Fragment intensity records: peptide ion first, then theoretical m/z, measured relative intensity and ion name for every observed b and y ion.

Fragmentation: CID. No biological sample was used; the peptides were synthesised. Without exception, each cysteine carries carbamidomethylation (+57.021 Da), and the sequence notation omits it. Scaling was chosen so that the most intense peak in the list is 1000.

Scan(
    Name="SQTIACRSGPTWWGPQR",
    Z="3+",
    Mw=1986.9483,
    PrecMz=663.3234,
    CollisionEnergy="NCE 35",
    mzs=[886.94, 779.87, 836.41, 457.25, 744.35, 643.33, 766.36, 216.10, 514.26, 400.23, 829.41, 794.87, 580.28, 317.15, 673.32, 930.46, 961.45, 430.23, 542.77, 415.21, 1027.51, 501.27, 322.17, 817.40, 904.43, 1084.53, 481.23, 1171.56, 843.40, 529.76, 303.18, 907.43, 229.13, 1159.55, 409.20, 1327.67, 1345.63, 1058.50],
    intensities=[1000, 607, 492, 271, 186, 173, 164, 91, 76, 59, 54, 53, 48, 48, 41, 32, 31, 29, 25, 24, 21, 20, 16, 16, 14, 13, 13, 11, 7, 6, 6, 6, 5, 5, 4, 1, 1, 1],
    label=["y15++", "y13++", "y14++", "y4", "y12++", "y5", "b13++", "b2", "y8++", "y3", "y6", "b14++", "b11++", "b3", "b12++", "y7", "b9", "b4", "y9++", "y6++", "y8", "b5", "y5++", "b7", "b8", "y9", "b9++", "y10", "b15++", "b10++", "y2", "b16++", "y4++", "b11", "b7++", "y11", "b12", "b10"]
)

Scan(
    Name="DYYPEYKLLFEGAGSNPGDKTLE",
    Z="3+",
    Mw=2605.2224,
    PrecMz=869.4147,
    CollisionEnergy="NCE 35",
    mzs=[1164.57, 1173.55, 1230.09, 795.38, 924.43, 759.39, 824.41, 1083.04, 969.99, 1123.03, 831.32, 1058.98, 731.35, 261.14, 823.89, 1017.48, 1001.47, 1088.52, 442.16, 1145.54, 605.31, 666.83, 1185.58, 593.29, 573.28, 711.33, 662.34, 960.46, 1461.69, 972.95, 637.80, 668.26, 380.20, 1332.65, 888.46, 509.25, 1034.52, 539.21, 959.41, 437.22, 490.29, 1518.72, 279.10, 1589.75, 873.43, 480.21, 1274.59, 362.19, 1421.65, 1646.77, 1847.85, 303.16, 1647.82],
    intensities=[1000, 864, 500, 178, 63, 56, 47, 44, 42, 42, 36, 32, 31, 23, 20, 19, 17, 15, 14, 14, 13, 13, 12, 12, 12, 11, 11, 10, 9, 9, 8, 7, 7, 7, 7, 6, 6, 6, 5, 5, 5, 5, 4, 4, 4, 3, 3, 3, 2, 1, 1, 1, 1],
    label=["y21++", "b21++", "b22++", "b13++", "b16++", "y7", "y16++", "y20++", "y18++", "b20++", "b6", "b19++", "b11++", "y2", "b14++", "y10", "b18++", "y11", "b3", "y12", "y5", "b10++", "b9", "b9++", "y12++", "y14++", "y6", "y9", "b11", "b17++", "y13++", "b5", "y7++", "b10", "y17++", "y10++", "y19++", "b4", "b7", "y8++", "y4", "b12", "b2", "b13", "y8", "b7++", "y13", "y3", "y14", "b14", "b16", "y5++", "y16"]
)

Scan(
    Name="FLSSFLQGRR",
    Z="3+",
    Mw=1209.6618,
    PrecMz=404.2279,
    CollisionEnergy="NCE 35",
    mzs=[475.76, 261.16, 532.30, 432.25, 388.73, 348.19, 175.12, 518.78, 582.29, 315.20, 695.38, 435.22, 388.24, 166.11, 950.52, 1036.56, 776.45],
    intensities=[1000, 114, 81, 28, 27, 24, 12, 6, 6, 5, 4, 4, 3, 2, 1, 1, 1],
    label=["y8++", "b2", "y9++", "y7++", "y6++", "b3", "y1", "b9++", "b5", "y5++", "b6", "b4", "y3", "y2++", "y8", "b9", "y6"]
)

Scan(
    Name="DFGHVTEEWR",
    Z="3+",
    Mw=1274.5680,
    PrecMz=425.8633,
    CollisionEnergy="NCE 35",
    mzs=[490.24, 263.10, 361.20, 619.28, 175.12, 393.67, 580.78, 458.20, 320.12, 720.33, 410.20, 819.40, 657.30, 457.18, 556.25, 310.15, 245.62, 786.34, 478.73, 551.24, 229.10, 278.63, 181.10, 915.38, 329.15],
    intensities=[1000, 873, 778, 374, 331, 290, 280, 249, 212, 158, 156, 112, 83, 76, 69, 64, 63, 53, 46, 44, 28, 28, 15, 10, 3],
    label=["y3", "b2", "y2", "y4", "y1", "b7++", "y9++", "b8++", "b3", "y5", "y6++", "y6", "b6", "b4", "b5", "y4++", "y3++", "b7", "y7++", "b9++", "b4++", "b5++", "y2++", "b8", "b6++"]
)

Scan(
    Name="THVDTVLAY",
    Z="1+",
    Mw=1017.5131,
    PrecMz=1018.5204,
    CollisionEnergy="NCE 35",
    mzs=[837.45, 766.41, 653.33, 453.21, 554.26, 338.18, 780.41, 566.32, 681.35, 465.27, 917.47, 366.20],
    intensities=[1000, 375, 257, 46, 44, 20, 10, 5, 4, 3, 2, 2],
    label=["b8", "b7", "b6", "b4", "b5", "b3", "y7", "y5", "y6", "y4", "y8", "y3"]
)